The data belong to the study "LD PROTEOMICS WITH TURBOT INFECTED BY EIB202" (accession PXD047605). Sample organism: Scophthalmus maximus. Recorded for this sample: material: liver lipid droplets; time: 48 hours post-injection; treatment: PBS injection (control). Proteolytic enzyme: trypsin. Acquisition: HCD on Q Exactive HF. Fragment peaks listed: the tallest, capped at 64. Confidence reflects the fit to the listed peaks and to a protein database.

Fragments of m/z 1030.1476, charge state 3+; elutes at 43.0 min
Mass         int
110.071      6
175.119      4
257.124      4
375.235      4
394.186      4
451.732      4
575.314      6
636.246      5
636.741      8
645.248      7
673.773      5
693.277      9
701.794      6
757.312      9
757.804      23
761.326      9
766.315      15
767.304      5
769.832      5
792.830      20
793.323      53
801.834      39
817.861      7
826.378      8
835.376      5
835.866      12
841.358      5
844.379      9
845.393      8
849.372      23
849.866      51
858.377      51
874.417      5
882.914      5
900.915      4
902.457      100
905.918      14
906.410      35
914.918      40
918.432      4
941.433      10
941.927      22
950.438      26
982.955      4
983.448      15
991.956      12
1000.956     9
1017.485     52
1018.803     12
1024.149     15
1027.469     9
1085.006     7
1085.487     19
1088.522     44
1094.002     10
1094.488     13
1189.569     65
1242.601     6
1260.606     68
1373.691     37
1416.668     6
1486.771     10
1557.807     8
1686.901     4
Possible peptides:
* QQHEESM[+15.9949]HHELEALLATADPTEAEISR (near certain, 99%)
Modifications: oxidation on M7
Formula: C128H202N38O49S
Precursor mass error: +0.2 ppm
Order not fixed by the main ion series: E4-E10, P20-E22, A23-E24, I25-S26
Assigned peaks: 110.071 imm(H), 175.119 y(1), 257.124 b(2), 375.235 y(3), 394.186 b(3), 451.732 y(8)++, 575.314 y(5), 636.246 b(10)-H2O++, 636.741 b(10)-NH3++, 645.248 b(10)++, 693.277 b(11)-NH3++, 701.794 b(11)++, 757.312 b(12)-H2O++, 757.804 b(12)-NH3++, 766.315 b(12)++, 792.830 b(13)-H2O++, 793.323 b(13)-NH3++, 801.834 b(13)++, 849.372 b(14)-H2O++, 849.866 b(14)-NH3++, 858.377 b(14)++, 902.457 y(8), 905.918 b(15)-H2O++, 906.410 b(15)-NH3++, 914.918 b(15)++, 941.433 b(16)-H2O++, 941.927 b(16)-NH3++, 950.438 b(16)++, 991.956 b(17)-H2O++, 1000.956 b(17)++, 1017.485 y(9), 1024.149 p-H2O+++, 1027.469 b(18)-H2O++, 1085.487 b(19)-NH3++, 1088.522 y(10), 1094.002 b(19)++, 1189.569 y(11), 1242.601 y(12)-H2O, 1260.606 y(12), 1373.691 y(13), 1416.668 y(25)++, 1486.771 y(14), 1557.807 y(15)